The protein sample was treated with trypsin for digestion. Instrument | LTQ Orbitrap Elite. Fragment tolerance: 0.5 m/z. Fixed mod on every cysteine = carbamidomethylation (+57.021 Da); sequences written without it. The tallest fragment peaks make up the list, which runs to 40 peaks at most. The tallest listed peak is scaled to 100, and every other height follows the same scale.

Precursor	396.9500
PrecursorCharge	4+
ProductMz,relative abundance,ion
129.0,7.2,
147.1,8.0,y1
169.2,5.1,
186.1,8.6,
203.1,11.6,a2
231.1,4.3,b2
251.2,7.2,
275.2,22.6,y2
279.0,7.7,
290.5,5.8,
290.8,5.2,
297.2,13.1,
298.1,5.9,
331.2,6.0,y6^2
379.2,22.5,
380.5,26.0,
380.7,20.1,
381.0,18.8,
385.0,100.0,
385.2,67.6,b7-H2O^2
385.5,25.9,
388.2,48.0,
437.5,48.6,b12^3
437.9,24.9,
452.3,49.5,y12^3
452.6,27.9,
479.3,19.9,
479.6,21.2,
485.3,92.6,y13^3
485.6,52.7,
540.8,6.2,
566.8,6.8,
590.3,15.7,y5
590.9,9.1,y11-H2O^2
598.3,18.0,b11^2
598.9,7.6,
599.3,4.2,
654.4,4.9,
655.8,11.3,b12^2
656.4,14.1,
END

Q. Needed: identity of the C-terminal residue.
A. Lysine [K].

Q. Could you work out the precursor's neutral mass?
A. That works out to 1583.771 Da: (m/z − 1.00728) × 4.

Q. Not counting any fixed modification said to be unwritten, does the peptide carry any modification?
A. No, none.

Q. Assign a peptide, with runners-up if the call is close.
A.
1. MVREAEAHAAEDKK (98%)

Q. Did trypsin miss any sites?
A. Missed after R3 and K13; count 2.

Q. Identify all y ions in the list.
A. y1, y2, y5, y6, y12 and y13.